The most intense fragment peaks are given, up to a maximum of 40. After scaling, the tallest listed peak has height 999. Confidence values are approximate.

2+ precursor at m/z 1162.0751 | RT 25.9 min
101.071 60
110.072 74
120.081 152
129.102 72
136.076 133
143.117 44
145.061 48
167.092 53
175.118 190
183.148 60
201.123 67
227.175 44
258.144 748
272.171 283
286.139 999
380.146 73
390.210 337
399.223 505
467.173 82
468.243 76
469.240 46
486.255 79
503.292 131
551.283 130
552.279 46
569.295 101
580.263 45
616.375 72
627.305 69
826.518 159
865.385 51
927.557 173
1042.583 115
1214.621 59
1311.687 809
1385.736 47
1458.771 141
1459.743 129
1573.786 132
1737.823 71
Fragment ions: imm. F 120.081 | imm. Y 136.076 | a1 145.061 | y1 175.118 | LS internal 201.123 | LL internal 227.175 | a2 258.144 | b2 286.139 | TYD internal 380.146 | y4 390.210 | b3 399.223 | STYD internal 467.173 | b4-18 468.243 | b4 486.255 | y5 503.292 | b5-18 569.295 | y6 616.375 | y8 826.518 | b7 865.385 | y9 927.557 | y10 1042.583 | y12 1214.621 | y13 1311.687 | y14 1458.771 | y15 1573.786
Best candidate: (+57.02)-DLLSTYDFPGDDTPIIIGSAR
Posterior probability: 70%
Measured neutral mass: 2322.136 Da

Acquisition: The digestion used trypsin. Data were collected with HCD fragmentation on Q Exactive HF.